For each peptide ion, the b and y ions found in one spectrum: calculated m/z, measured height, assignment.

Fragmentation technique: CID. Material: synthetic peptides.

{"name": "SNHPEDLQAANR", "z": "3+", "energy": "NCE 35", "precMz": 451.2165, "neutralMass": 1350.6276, "data": [[145.085,1,"y2(2+)"],[170.074,1,"b3(2+)"],[175.119,1,"y1"],[180.603,1,"y3(2+)"],[202.082,1,"b2"],[216.122,5,"y4(2+)"],[218.601,1,"b4(2+)"],[280.151,10,"y5(2+)"],[283.122,1,"b5(2+)"],[289.162,8,"y2"],[336.693,7,"y6(2+)"],[339.141,3,"b3"],[340.635,2,"b6(2+)"],[360.199,41,"y3"],[394.206,1,"y7(2+)"],[397.177,32,"b7(2+)"],[431.236,100,"y4"],[458.728,1,"y8(2+)"],[461.207,38,"b8(2+)"],[496.725,25,"b9(2+)"],[507.254,2,"y9(2+)"],[532.244,5,"b10(2+)"],[559.295,21,"y5"],[565.237,3,"b5"],[575.784,2,"y10(2+)"],[589.265,1,"b11(2+)"],[672.379,1,"y6"],[680.263,10,"b6"],[787.406,1,"y7"],[793.348,14,"b7"],[916.448,1,"y8"],[921.406,3,"b8"],[992.443,1,"b9"],[1063.480,1,"b10"]]}

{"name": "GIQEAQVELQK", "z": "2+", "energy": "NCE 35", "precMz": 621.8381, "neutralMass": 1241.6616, "data": [[275.171,7,"y2"],[299.171,10,"b3"],[372.716,1,"y6(2+)"],[388.255,33,"y3"],[408.235,1,"y7(2+)"],[428.214,13,"b4"],[472.756,1,"y8(2+)"],[499.251,27,"b5"],[517.298,69,"y4"],[536.785,100,"y9(2+)"],[593.327,1,"y10(2+)"],[616.366,17,"y5"],[627.310,1,"b6"],[726.378,54,"b7"],[744.425,42,"y6"],[815.462,33,"y7"],[855.421,29,"b8"],[944.505,40,"y8"],[968.505,19,"b9"],[1072.563,7,"y9"],[1096.563,25,"b10"]]}

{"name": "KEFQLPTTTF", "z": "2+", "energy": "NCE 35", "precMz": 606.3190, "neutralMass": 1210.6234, "data": [[258.145,1,"b2"],[267.134,8,"y2"],[368.182,2,"y3"],[372.208,1,"b6(2+)"],[405.213,3,"b3"],[422.732,1,"b7(2+)"],[469.229,1,"y4"],[473.256,1,"b8(2+)"],[523.779,16,"b9(2+)"],[533.272,12,"b4"],[566.282,100,"y5"],[646.356,94,"b5"],[679.366,16,"y6"],[743.409,3,"b6"],[807.425,2,"y7"],[844.456,7,"b7"],[945.504,16,"b8"],[954.493,2,"y8"],[1046.552,12,"b9"],[1083.536,1,"y9"]]}

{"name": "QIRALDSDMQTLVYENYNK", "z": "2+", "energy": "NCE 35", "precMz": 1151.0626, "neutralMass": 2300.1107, "data": [[398.251,3,"b3"],[424.219,9,"y3"],[469.288,1,"b4"],[538.262,22,"y4"],[572.288,1,"y9(2+)"],[579.782,1,"b10(2+)"],[582.372,4,"b5"],[630.306,1,"b11(2+)"],[636.317,1,"y10(2+)"],[667.305,18,"y5"],[697.399,76,"b6"],[701.837,1,"y11(2+)"],[736.382,1,"b13(2+)"],[759.351,2,"y12(2+)"],[784.431,6,"b7"],[830.368,90,"y6"],[860.380,1,"y14(2+)"],[882.435,39,"b15(2+)"],[899.458,51,"b8"],[916.922,1,"y15(2+)"],[929.436,29,"y7"],[939.457,2,"b16(2+)"],[952.441,1,"y16(2+)"],[1020.988,4,"b17(2+)"],[1030.491,13,"y17(2+)"],[1030.499,13,"b9"],[1042.520,13,"y8"],[1078.010,19,"b18(2+)"],[1087.033,14,"y18(2+)"],[1143.568,21,"y9"],[1158.557,3,"b10"],[1259.605,11,"b11"],[1271.627,4,"y10"],[1372.689,28,"b12"],[1402.667,65,"y11"],[1471.757,92,"b13"],[1517.694,3,"y12"],[1604.726,100,"y13"],[1634.821,17,"b14"],[1719.753,5,"y14"],[1763.863,20,"b15"],[1832.837,4,"y15"],[1877.906,4,"b16"],[1903.874,3,"y16"]]}

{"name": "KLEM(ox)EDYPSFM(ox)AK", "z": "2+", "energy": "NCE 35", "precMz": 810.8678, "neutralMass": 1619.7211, "data": [[242.186,3,"b2"],[365.185,7,"y3"],[371.229,9,"b3"],[381.671,1,"b6(2+)"],[430.205,1,"y7(2+)"],[463.202,1,"b7(2+)"],[511.729,1,"b8(2+)"],[512.254,9,"y4"],[518.264,7,"b4"],[552.239,2,"y9(2+)"],[555.245,8,"b9(2+)"],[599.286,6,"y5"],[625.757,2,"y10(2+)"],[647.307,13,"b5"],[696.339,68,"y6"],[702.297,6,"b11(2+)"],[737.815,5,"b12(2+)"],[746.820,98,"y12(2+)"],[762.334,100,"b6"],[859.402,96,"y7"],[925.397,50,"b7"],[974.429,15,"y8"],[1022.450,3,"b8"],[1103.471,17,"y9"],[1109.482,9,"b9"],[1250.507,18,"y10"],[1256.550,12,"b10"],[1379.549,10,"y11"],[1403.586,9,"b11"],[1474.623,7,"b12"],[1492.633,7,"y12"]]}